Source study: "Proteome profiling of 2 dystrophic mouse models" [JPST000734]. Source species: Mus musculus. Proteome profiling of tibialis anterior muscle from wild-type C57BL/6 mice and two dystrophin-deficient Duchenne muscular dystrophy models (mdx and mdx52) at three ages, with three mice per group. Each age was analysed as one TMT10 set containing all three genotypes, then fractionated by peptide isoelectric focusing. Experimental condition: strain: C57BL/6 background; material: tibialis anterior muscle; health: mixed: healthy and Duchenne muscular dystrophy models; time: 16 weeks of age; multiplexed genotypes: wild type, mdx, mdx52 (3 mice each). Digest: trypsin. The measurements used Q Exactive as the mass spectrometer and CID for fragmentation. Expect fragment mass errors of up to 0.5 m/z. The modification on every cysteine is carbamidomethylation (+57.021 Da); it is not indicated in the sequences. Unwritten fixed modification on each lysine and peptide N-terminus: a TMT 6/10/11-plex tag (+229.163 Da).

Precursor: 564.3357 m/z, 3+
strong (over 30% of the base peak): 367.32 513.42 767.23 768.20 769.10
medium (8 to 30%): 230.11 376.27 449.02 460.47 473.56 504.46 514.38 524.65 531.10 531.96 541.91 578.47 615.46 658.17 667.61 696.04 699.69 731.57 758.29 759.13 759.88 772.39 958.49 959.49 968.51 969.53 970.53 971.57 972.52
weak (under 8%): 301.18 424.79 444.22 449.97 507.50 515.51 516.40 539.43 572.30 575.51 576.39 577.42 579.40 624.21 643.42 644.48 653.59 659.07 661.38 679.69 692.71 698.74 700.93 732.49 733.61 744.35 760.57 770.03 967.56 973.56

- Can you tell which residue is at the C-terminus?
  Lysine (K)

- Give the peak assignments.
  376.27 y1 +K | 367.32 y2++ +K | 424.79 y3++ +D | 460.47 y4++ +A | 524.65 y5++ +E | 696.04 y8++ +E(me)QA | 301.18 b1 +A | 444.22 b2 +E(me) | 572.30 b3 +Q | 643.42 b4 +A | 772.39 b5 +E | 958.49 b7 +AD | 658.17 b8++ +K | 959.49 b7 isotope

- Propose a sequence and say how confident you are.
  1. AE(me)QAEADKK (90%)

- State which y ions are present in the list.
  y1, y2, y3, y4, y5 and y8.

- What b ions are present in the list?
  b1, b2, b3, b4, b5, b7 and b8.

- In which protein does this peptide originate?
  Tropomyosin beta chain (Tpm2, P58774), residues 22 to 30; number of other genes with the same peptide: 1.

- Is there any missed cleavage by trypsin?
  Yes: after K8 (1 in all).